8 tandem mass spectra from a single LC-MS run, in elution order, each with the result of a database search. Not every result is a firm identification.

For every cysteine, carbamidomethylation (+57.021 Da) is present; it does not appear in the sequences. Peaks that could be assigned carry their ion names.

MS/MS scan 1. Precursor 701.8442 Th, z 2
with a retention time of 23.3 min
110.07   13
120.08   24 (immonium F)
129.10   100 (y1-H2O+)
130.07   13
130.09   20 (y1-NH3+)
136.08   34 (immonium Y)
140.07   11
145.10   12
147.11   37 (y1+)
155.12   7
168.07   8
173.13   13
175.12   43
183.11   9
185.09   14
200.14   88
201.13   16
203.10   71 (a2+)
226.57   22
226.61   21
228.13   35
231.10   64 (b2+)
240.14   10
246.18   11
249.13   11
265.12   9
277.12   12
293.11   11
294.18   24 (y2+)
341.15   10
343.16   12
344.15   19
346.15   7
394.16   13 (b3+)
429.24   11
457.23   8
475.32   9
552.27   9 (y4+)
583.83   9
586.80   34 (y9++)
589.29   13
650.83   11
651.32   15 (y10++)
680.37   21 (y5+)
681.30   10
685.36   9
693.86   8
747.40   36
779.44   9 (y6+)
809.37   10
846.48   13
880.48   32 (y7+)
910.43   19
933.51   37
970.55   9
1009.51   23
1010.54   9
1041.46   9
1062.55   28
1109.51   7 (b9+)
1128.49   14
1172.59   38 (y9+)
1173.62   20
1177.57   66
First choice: TEYETVKEEFK (secure)
Modifications: none; Calculated monoisotopic mass: 1401.6664 Da; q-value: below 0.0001; Taxon: Arabidopsis thaliana; Order not fixed by the main ion series: none

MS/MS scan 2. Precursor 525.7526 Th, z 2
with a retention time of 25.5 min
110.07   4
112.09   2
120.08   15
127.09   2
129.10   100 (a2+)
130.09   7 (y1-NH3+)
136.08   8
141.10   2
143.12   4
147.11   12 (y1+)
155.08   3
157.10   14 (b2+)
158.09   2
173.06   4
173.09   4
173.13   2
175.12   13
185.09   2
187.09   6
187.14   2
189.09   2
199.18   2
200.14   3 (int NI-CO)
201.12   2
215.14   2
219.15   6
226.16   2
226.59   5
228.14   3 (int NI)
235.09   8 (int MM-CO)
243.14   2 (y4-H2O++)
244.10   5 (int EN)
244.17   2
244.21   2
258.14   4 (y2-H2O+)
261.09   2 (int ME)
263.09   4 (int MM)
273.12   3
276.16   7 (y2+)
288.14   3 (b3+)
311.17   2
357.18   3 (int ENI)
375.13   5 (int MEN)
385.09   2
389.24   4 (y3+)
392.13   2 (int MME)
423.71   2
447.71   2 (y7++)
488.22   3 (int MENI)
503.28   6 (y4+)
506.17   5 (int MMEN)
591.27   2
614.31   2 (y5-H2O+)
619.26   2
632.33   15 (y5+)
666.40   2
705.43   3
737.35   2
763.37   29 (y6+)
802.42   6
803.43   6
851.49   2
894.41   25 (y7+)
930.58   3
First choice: GVMMENIEK (secure)
Modifications: none; Calculated monoisotopic mass: 1049.4886 Da; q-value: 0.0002; Order not fixed by the main ion series: G1-V2

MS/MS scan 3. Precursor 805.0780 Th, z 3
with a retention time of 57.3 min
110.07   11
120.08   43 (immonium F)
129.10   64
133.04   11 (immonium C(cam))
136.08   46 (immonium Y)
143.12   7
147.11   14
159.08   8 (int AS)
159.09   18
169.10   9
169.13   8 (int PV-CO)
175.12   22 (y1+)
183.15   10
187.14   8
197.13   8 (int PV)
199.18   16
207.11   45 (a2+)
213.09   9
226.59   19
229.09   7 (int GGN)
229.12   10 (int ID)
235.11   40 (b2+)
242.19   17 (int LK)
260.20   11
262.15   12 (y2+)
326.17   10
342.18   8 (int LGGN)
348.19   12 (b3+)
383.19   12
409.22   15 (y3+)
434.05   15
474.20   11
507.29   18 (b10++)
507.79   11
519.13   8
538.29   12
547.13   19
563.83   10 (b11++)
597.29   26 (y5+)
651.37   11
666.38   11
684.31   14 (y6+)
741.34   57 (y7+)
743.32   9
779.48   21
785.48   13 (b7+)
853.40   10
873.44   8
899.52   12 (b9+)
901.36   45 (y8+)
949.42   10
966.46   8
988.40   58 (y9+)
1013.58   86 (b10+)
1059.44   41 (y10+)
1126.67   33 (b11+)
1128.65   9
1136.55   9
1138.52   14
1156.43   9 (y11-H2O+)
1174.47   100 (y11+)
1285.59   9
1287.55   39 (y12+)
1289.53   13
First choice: AYLKPVLGGNIIDASCGSGMFSR (secure)
Modifications: only the fixed ones; Calculated monoisotopic mass: 2412.1930 Da; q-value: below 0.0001; Order not fixed by the main ion series: A1-Y2, K4-L7, G19-M20

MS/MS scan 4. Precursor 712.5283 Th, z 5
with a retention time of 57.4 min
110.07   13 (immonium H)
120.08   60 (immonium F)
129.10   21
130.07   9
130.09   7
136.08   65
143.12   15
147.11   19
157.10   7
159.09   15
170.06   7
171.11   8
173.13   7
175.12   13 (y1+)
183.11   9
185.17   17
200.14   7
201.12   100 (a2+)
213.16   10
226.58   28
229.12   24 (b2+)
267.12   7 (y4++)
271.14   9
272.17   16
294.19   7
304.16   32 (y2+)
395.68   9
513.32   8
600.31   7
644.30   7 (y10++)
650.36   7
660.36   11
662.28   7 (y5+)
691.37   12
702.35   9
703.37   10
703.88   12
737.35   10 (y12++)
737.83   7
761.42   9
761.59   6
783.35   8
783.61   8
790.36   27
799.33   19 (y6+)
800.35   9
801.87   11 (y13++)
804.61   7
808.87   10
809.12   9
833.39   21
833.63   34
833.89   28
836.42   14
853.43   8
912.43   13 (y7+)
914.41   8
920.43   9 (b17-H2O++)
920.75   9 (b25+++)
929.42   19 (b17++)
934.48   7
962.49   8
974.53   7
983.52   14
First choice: DLVTSHFDSGRPTEEEGVEDAFEVLHENDER (probable)
Modifications: none; Calculated monoisotopic mass: 3557.5819 Da; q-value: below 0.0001; Order not fixed by the main ion series: D1-L2, V3-G17, D20-A21, F22-V24, N28-D29

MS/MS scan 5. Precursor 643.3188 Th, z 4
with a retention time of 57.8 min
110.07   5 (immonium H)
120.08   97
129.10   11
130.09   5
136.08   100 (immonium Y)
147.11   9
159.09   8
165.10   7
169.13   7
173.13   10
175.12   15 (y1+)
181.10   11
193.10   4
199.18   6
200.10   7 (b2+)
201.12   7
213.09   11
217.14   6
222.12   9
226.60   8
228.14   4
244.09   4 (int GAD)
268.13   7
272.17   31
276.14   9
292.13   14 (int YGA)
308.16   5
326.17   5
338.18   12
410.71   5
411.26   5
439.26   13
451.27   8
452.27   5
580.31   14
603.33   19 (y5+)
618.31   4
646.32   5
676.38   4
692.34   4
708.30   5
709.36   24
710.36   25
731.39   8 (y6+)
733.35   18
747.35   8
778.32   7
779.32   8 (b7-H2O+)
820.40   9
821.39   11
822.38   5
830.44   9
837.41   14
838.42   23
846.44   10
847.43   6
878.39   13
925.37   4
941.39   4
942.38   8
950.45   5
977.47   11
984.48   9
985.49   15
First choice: AQEEMAHLLYGADPDVVQPMTVR (uncertain)

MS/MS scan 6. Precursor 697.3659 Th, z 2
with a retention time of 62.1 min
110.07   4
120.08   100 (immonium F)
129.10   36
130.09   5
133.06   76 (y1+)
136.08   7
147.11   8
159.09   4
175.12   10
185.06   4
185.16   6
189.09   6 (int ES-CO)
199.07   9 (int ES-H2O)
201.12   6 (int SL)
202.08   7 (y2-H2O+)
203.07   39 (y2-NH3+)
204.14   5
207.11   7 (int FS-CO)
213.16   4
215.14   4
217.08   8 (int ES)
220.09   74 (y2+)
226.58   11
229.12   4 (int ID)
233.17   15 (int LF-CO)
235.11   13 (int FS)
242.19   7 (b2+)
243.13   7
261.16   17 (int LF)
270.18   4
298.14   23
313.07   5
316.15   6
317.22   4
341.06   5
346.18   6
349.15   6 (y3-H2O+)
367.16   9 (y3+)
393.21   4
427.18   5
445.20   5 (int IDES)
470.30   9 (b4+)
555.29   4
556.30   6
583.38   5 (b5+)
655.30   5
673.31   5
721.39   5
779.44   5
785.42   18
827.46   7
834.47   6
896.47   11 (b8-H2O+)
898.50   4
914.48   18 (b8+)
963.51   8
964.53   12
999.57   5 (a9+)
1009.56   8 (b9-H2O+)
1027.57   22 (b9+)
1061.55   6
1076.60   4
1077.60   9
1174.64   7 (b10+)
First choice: IKIDIDESLFSN (secure)
Modifications: none; Calculated monoisotopic mass: 1392.7137 Da; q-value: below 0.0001; Order not fixed by the main ion series: I1-K2, I3-D4, D6-S8

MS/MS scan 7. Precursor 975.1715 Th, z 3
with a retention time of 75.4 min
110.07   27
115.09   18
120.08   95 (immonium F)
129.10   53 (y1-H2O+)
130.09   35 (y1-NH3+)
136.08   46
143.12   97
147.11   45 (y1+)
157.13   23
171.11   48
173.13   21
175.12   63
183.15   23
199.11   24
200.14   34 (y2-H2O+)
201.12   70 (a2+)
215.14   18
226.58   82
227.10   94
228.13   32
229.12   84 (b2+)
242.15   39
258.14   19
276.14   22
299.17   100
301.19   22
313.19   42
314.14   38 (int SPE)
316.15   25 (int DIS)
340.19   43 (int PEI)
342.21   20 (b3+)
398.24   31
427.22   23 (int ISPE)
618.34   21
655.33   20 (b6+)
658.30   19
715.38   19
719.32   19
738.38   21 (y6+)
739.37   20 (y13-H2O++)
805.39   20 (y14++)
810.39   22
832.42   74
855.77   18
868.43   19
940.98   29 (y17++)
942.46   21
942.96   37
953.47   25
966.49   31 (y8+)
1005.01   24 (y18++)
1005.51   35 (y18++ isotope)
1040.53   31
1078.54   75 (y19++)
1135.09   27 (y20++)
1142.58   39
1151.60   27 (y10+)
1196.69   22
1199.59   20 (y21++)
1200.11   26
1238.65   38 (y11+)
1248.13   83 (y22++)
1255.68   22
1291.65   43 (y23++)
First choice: IDISPEIFQGTINQESGKVELEFMAK (secure)
Modifications: none; Calculated monoisotopic mass: 2922.4685 Da; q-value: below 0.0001; Order not fixed by the main ion series: I1-D2, G10-I12, N13-E15, G17-K18, V19-E20, L21-A25

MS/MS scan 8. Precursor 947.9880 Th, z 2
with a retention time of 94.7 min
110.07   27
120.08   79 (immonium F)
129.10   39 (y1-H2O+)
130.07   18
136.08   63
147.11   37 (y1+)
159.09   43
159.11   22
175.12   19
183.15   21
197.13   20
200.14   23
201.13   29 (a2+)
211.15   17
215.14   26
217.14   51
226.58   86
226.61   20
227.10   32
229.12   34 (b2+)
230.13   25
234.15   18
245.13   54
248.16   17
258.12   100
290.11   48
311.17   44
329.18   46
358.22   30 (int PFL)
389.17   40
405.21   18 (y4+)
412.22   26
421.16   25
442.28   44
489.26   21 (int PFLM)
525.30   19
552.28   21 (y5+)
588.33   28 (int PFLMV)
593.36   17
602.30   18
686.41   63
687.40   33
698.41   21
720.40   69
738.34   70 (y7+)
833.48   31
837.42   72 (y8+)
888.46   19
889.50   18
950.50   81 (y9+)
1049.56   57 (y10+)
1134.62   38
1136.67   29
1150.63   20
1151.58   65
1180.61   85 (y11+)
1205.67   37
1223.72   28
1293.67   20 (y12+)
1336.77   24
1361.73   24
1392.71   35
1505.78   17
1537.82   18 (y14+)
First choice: IDEPFLMVIVGEFNSGK (secure)
Modifications: none; Calculated monoisotopic mass: 1893.9546 Da; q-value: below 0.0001; Order not fixed by the main ion series: I1-D2, P4-F5, G11-E12, N14-G16

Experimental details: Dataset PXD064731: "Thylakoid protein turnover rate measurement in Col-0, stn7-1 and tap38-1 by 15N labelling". Organism(s): Arabidopsis thaliana. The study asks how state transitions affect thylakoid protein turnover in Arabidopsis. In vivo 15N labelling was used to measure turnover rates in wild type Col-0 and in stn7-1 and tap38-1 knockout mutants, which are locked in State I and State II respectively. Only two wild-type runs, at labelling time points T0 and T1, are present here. Conditions of this sample: strain: Col-0; genotype: wild type; treatment: 15N metabolic labelling. The enzyme used for digestion was trypsin. Instrument = Orbitrap Exploris 240; fragmentation = HCD.